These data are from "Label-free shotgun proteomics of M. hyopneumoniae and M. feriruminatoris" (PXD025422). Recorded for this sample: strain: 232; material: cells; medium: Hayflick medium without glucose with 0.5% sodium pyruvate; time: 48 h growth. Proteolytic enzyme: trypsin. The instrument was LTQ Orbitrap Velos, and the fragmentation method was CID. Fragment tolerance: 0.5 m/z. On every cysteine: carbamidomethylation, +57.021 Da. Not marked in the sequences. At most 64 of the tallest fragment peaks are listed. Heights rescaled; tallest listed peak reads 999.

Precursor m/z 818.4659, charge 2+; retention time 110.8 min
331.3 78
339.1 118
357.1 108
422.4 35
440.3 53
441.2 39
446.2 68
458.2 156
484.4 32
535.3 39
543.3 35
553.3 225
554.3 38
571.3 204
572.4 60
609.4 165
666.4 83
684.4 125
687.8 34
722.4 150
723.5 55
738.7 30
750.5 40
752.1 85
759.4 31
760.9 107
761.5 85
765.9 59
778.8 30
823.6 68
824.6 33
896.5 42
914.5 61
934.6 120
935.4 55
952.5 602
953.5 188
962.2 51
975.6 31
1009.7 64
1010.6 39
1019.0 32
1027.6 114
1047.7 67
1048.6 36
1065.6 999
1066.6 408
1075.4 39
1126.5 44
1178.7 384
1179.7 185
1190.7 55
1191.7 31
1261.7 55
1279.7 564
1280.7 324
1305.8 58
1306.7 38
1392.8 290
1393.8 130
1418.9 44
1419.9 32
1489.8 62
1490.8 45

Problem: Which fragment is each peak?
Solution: 331.3 -> y3+ +LAK; 446.2 -> y4+ +D; 609.4 -> y5+ +Y; 722.4 -> y6+ +L; 823.6 -> y7+ +T; 952.5 -> y8+ +E; 1065.6 -> y9+ +L; 1178.7 -> y10+ +I; 1279.7 -> y11+ +T; 1392.8 -> y12+ +L; 760.9 -> y13++ +K; 357.1 -> b3+ +DKL; 458.2 -> b4+ +T; 571.3 -> b5+ +I; 684.4 -> b6+ +L; 914.5 -> b8+ +ET; 1027.6 -> b9+ +L; 1190.7 -> b10+ +Y; 1305.8 -> b11+ +D; 1418.9 -> b12+ +L; 1489.8 -> b13+ +A; 934.6 -> y8-H2O+; 1047.7 -> y9-H2O+; 1261.7 -> y11-H2O+; 752.1 -> y13-H2O++; 339.1 -> b3-H2O+; 440.3 -> b4-H2O+; 553.3 -> b5-H2O+; 666.4 -> b6-H2O+; 896.5 -> b8-H2O+; 1009.7 -> b9-H2O+; 543.3 -> a5+; 572.4 -> b5+ isotope; 723.5 -> y6+ isotope; 824.6 -> y7+ isotope; 953.5 -> y8+ isotope; 1066.6 -> y9+ isotope; 1179.7 -> y10+ isotope; 1191.7 -> b10+ isotope; 1280.7 -> y11+ isotope; 1306.7 -> b11+ isotope; 1393.8 -> y12+ isotope; 1419.9 -> b12+ isotope; 1490.8 -> b13+ isotope

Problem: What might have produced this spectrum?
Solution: DKLTILETLYDLAK
Est. probability: 99%